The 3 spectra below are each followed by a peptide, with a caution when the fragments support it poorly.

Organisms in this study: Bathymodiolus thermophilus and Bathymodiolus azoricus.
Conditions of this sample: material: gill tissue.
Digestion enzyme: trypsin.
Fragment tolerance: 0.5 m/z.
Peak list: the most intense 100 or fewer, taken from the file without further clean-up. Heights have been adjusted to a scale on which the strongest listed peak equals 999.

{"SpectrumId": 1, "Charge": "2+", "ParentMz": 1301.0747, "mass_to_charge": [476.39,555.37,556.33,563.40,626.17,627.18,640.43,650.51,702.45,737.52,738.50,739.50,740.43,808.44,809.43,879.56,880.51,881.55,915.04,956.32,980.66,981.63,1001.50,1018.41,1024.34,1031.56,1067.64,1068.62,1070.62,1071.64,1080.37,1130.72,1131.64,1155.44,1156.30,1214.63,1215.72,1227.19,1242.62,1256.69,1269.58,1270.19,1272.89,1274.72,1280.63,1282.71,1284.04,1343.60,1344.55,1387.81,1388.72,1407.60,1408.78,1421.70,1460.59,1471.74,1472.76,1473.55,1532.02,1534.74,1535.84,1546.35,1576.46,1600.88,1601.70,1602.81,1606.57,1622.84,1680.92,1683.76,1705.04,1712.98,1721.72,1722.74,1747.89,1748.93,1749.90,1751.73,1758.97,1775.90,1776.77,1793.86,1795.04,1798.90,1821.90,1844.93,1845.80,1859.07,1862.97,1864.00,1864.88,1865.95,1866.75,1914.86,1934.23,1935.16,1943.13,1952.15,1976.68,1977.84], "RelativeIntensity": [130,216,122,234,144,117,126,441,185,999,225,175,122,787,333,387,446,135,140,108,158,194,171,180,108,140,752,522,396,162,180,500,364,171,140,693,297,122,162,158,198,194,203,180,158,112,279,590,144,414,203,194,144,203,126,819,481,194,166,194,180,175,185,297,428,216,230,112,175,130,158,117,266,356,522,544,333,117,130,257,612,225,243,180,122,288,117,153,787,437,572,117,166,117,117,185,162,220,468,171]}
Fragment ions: none
Interpretation: no peptide assigned
Precursor neutral mass: 2600.135 Da

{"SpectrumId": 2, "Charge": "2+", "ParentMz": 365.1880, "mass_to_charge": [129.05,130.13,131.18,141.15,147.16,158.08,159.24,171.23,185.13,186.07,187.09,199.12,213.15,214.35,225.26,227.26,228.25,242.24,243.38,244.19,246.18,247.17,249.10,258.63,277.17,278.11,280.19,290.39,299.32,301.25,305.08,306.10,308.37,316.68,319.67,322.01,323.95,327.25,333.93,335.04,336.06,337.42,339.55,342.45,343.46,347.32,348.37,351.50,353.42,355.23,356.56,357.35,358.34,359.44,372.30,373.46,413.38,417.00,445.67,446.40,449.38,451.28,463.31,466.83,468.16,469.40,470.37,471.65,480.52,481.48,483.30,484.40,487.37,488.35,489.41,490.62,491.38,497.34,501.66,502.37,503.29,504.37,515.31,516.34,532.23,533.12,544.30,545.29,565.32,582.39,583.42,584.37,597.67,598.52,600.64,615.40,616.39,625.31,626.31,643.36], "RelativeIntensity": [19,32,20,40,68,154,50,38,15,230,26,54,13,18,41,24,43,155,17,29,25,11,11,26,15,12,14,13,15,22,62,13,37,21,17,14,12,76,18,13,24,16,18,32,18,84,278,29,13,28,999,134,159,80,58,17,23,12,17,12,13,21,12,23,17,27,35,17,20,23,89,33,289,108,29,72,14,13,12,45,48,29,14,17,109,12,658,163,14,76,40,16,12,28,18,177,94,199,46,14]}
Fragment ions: 130.13 = y1-NH3, 147.16 = y1, 158.08 = a2, 186.07 = b2, 244.19 = y2, 301.25 = y3, 355.23 = b3-NH3, 356.56 = precursor-H2O++, 358.34 = y4, 372.30 = b3, 373.46 = b3 isotope, 544.30 = y5, 545.29 = y5 isotope, 615.40 = y6, 616.39 = y6 isotope
Interpretation: NAWGGPK (0.85)
Precursor neutral mass: 728.361 Da; Order not shown by the fragments: none

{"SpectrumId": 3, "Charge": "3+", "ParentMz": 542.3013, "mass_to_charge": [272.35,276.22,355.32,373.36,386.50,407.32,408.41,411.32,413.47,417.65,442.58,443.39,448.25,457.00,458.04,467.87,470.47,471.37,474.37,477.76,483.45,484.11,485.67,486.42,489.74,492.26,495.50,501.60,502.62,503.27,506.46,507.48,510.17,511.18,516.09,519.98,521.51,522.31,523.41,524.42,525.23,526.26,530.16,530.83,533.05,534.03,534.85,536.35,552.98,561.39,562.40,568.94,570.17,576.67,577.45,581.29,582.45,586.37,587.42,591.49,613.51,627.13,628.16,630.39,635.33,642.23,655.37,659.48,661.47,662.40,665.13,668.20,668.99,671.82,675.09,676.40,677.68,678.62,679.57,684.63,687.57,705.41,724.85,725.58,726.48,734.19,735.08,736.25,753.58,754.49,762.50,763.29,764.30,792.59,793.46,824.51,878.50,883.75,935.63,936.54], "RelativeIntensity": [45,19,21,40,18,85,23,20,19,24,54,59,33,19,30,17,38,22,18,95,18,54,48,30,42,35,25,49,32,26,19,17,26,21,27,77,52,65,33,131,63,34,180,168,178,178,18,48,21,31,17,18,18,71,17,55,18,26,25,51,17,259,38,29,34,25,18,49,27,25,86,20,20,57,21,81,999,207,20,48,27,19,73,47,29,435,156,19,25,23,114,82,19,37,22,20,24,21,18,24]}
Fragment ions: 373.36 = b4, 586.37 = y5, 627.13 = y11++, 677.68 = y12++, 734.19 = y13++, 762.50 = y14++
Interpretation: TGLTTLTITHDQPVK (0.90)
Precursor neutral mass: 1623.882 Da; Order not shown by the fragments: T5-H10, D11-K15